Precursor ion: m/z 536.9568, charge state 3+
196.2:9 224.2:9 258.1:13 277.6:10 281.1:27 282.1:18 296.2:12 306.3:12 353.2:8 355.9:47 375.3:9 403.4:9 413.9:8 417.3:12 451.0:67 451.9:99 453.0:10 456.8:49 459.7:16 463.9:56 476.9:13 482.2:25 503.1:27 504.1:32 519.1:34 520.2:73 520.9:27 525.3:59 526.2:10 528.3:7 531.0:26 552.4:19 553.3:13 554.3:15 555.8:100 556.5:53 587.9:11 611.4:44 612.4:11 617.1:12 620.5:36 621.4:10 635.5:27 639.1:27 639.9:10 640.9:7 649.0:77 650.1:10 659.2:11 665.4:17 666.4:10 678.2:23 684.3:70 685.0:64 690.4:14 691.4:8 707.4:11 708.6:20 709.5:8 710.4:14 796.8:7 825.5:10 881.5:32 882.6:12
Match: QLAGEALTDVGHIER
Confidence in the match: 99%
Formula: C68H113N21O24; Intensity explained: 43%; Bond coverage: 11 of 14; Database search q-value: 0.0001; Observed mass: 1607.849 Da; Order not shown by the fragments: Q1-L2, I13-R15
Identified fragments:
b2-H2O	224.2
b3-NH3	296.2
y5++	306.3
b4-NH3	353.2
y6++	355.9
y3	417.3
y13+++	456.8
y8++	463.9
b5-NH3	482.2
y9++	520.2
b11++	528.3
prec-H2O+++	531.0
y4	554.3
y10++	555.8
y5	611.4
y5 iso1	612.4
y11++	620.5
y12++	649.0
y13++	684.3
y6	710.4
y7	825.5

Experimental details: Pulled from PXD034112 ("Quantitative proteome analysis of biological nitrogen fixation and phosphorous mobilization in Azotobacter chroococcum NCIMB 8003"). Label-free quantitative proteomics of the free-living diazotroph Azotobacter chroococcum grown under nitrogen-fixing (diazotrophic) and/or phosphorus-mobilizing conditions. Cells were sampled at matched growth and consumption rates to compare proteome changes between conditions. The dataset was later reanalysed to test how statistical methods affect functional enrichment. Sample details: organism: Azotobacter chroococcum; strain: NCIMB 8003; material: cells. Protease used: trypsin. Acquisition: CID on Orbitrap Fusion. Fragments were measured at unit resolution, so match them within 0.5 m/z.